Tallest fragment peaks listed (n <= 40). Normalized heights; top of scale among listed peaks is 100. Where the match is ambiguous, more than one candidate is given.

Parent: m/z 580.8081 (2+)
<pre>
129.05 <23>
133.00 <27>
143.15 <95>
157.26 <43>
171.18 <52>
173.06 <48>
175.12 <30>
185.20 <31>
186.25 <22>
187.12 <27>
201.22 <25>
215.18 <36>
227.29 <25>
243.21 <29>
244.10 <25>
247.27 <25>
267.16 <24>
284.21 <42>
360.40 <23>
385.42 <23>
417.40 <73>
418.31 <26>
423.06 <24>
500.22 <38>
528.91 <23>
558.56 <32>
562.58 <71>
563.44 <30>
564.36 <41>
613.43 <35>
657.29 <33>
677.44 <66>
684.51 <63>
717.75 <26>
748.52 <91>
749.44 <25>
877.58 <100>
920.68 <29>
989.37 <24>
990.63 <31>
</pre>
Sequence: GILEALM(ox)GNAR
Est. probability: 99%
Modified residues: oxidation on M7
Mass error: -0.3 ppm
Bond coverage: 8 of 10
Observed mass: 1159.602 Da
Order taken from the database: G1-I2, N9-A10
Fragment ions: y8 (877.58); a2 (143.15); y7 (748.52); y4 (417.40); y6 (677.44); b2 (171.18); y1-H2O (157.26); b3 (284.21); y5 (564.36); y9 (990.63); y1 (175.12); y4 M+1 (418.31); y7 M+1 (749.44); a4 (385.42); y3 (360.40)

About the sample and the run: The enzyme used for digestion was trypsin. Acquired with HCD fragmentation. Expect fragment mass errors of up to 0.5 m/z.